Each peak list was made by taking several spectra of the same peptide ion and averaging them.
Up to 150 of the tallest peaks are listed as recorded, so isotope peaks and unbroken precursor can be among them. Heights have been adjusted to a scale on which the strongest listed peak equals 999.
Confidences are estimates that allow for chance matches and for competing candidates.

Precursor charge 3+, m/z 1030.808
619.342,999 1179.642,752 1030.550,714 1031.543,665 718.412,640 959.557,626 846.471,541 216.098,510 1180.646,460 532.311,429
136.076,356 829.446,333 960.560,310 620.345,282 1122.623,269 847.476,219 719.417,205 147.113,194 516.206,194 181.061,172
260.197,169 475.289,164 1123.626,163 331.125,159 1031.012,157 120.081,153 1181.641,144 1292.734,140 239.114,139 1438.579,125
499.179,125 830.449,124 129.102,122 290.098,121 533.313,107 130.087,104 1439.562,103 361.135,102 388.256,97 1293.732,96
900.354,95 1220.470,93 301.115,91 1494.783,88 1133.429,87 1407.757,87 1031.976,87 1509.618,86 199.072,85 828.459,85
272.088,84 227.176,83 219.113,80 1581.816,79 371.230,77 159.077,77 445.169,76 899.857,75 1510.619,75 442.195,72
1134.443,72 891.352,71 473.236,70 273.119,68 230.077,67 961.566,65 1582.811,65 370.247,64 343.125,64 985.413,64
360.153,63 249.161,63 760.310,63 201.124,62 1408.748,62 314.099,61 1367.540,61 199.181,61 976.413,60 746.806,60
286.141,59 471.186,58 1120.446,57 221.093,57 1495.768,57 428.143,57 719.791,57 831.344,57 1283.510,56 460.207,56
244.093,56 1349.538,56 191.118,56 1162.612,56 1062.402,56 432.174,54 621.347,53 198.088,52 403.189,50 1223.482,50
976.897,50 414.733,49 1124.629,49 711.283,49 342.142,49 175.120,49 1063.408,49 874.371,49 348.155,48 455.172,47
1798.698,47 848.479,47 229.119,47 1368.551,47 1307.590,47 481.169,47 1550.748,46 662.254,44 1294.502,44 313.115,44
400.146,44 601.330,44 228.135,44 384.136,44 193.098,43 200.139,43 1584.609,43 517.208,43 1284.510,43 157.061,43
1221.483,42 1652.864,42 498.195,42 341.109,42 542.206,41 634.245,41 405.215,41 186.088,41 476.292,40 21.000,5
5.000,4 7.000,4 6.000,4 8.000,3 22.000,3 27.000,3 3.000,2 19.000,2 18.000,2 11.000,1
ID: SQDNAYDMHASFAASSDLGYLQVSGSQLK
Chance of being right: 0.99
Lower-ranked matches: none in contention
Modified residues: none
Molecular formula: C132H200N36O48S
Calculated monoisotopic mass: 3089.4036 Da
Stretches of unproven order: S1-Q2, Y6-H9
Labelled peaks: 120.081 Imm-F, 129.102 y1-H2O+, 130.087 y1-NH3+, 136.076 Imm-Y, 147.113 y1+, 159.077 internal AS, 186.088 internal NA, 191.118 internal FA-CO, 193.098 internal GY-CO, 198.088 b2-H2O+, 199.072 b2-NH3+, 200.139 internal QV-CO, 201.124 internal DL-CO, 216.098 b2+, 219.113 internal FA, 221.093 internal GY, 228.135 internal QV, 229.119 internal DL, 230.077 internal DN, 244.093 internal QD, 260.197 y2+, 272.088 internal SSD-H2O, 273.119 internal GSQ, 286.141 internal DLG, 290.098 internal SSD, 301.115 internal DNA, 313.115 b3-H2O+, 314.099 b3-NH3+, 331.125 b3+, 360.153 internal SGSQ, 361.135 internal ASSD, 370.247 y3-H2O+, 371.230 y3-NH3+, 384.136 internal DMH, 388.256 y3+, 403.189 internal SSDL, 405.215 internal YLQ, 414.733 y8-H2O++, 428.143 b4-NH3+, 445.169 b4+, 455.172 internal DMHA, 475.289 y4+, 476.292 y4+ 13C, 481.169 internal AYDM, 498.195 b5-H2O+, 499.179 b5-NH3+, 516.206 b5+, 517.208 b5+ 13C, 532.311 y5+, 533.313 y5+ 13C, 601.330 y6-H2O+, 619.342 y6+, 620.345 y6+ 13C, 621.347 y6+ 13C2, 711.283 b13-NH3++, 718.412 y7+, 719.417 y7+ 13C, 719.791 b13++, 746.806 b14-NH3++, 828.459 y8-H2O+, 829.446 y8-NH3+, 830.449 y8-NH3+ 13C, 846.471 y8+, 847.476 y8+ 13C, 848.479 y8+ 13C2, 891.352 b17-NH3++, 899.857 b17++, 900.354 b17++ 13C, 959.557 y9+, 960.560 y9+ 13C, 961.566 y9+ 13C2, 1062.402 b9+, 1063.408 b9+ 13C, 1122.623 y10+, 1123.626 y10+ 13C, 1124.629 y10+ 13C2, 1133.429 b10+, 1134.443 b10+ 13C, 1162.612 y11-NH3+, 1179.642 y11+, 1180.646 y11+ 13C, 1181.641 y11+ 13C2, 1220.470 b11+, 1221.483 b11+ 13C, 1292.734 y12+, 1293.732 y12+ 13C, 1349.538 b12-H2O+, 1367.540 b12+, 1368.551 b12+ 13C, 1407.757 y13+, 1408.748 y13+ 13C, 1438.579 b13+, 1439.562 b13+ 13C, 1494.783 y14+, 1495.768 y14+ 13C, 1509.618 b14+, 1510.619 b14+ 13C, 1581.816 y15+, 1582.811 y15+ 13C, 1652.864 y16+, 1798.698 b17+

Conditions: Source species: Escherichia coli. Spectra were acquired by HCD fragmentation.